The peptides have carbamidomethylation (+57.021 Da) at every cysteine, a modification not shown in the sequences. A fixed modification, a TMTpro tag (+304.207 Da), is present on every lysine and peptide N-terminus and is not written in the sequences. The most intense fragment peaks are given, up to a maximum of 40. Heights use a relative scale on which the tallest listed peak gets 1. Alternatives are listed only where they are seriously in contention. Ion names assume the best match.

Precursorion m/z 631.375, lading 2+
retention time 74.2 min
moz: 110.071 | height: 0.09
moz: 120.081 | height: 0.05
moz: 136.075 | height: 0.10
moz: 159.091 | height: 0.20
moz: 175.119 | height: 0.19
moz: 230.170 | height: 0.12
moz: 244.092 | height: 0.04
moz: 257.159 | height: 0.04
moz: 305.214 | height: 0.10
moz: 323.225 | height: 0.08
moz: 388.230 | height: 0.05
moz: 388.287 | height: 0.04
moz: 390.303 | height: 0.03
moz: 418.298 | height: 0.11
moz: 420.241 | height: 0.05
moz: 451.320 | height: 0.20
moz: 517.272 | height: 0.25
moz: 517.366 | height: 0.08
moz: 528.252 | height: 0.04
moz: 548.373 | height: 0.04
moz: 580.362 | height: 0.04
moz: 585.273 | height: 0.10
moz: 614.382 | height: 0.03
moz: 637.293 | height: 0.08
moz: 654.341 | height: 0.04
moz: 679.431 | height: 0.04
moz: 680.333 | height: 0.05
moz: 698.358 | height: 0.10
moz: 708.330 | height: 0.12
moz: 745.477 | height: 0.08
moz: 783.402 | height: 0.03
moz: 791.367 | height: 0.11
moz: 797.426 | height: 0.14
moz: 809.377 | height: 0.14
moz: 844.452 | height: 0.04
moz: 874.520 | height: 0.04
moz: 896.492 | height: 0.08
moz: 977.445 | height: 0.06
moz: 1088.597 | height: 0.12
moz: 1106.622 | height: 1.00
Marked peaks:
175.119 → y1
257.159 → y2-NH3
305.214 → whole tag
388.230 → y3
390.303 → a1
418.298 → b1
517.272 → y4
517.366 → b2
745.477 → b4
844.452 → y7
874.520 → b5
ID: LVLDENVR 99%
PTMs: only the fixed ones; Share of listed intensity explained: 23%; Protein's organism: Mus musculus; Measured neutral mass: 1260.735 Da

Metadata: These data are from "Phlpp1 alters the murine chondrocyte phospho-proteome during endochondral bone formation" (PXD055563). Organism(s): Mus musculus. Experimental condition: material: chondrocytes; extract: total protein (unenriched); fraction: 02. The digest was prepared with trypsin. Tandem mass spectra were obtained on Orbitrap Fusion Lumos.